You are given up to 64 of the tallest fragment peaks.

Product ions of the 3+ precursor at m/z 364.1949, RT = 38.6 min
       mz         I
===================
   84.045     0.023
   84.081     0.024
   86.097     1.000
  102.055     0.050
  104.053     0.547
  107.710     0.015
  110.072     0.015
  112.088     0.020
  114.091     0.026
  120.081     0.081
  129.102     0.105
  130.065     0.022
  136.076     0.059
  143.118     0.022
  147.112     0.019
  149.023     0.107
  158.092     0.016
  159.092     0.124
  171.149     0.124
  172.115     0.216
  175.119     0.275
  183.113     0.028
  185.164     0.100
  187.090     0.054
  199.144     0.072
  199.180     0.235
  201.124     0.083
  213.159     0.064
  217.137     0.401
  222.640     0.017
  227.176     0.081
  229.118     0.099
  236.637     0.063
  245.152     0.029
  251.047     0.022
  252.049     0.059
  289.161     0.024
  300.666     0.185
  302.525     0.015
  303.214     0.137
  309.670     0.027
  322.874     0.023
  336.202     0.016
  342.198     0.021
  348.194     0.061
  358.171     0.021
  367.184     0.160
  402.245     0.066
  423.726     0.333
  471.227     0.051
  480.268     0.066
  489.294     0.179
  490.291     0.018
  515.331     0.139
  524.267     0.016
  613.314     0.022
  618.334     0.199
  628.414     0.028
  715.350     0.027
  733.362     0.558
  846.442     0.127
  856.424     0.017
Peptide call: MILDWEKR - 0.90; else MILDEWKR - 0.05
The peaks leave doubt about the order of one residue pair.
PTMs: none
Chemical formula: C49H79N13O13S
Share of listed intensity explained: 70%
Backbone bonds with an ion: 6 of 7
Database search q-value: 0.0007
Neutral mass: 1089.563 Da
Residues whose order the peaks leave open: W5-E6
Ions assigned, taking the likeliest candidate: imm(E-H2O) at 84.045, imm(K-NH3) at 84.081, imm(L/I) at 86.097, imm(E) at 102.055, imm(M) at 104.053, imm(R-NH3) at 112.088, y1-NH3 at 158.092, imm(W) at 159.092, y1 at 175.119, internal IL-CO at 199.180, internal LD-CO at 201.124, a2 at 217.137, internal IL at 227.176, internal LD at 229.118, y4-H2O 2+ at 300.666, y2 at 303.214, y4 2+ at 309.670, y5 2+ at 367.184, y6 2+ at 423.726, y7 2+ at 480.268, y4 at 618.334, y5-H2O at 715.350, y5 at 733.362, y6 at 846.442

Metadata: Enzyme used for proteolysis: trypsin. The data come from Q Exactive HF.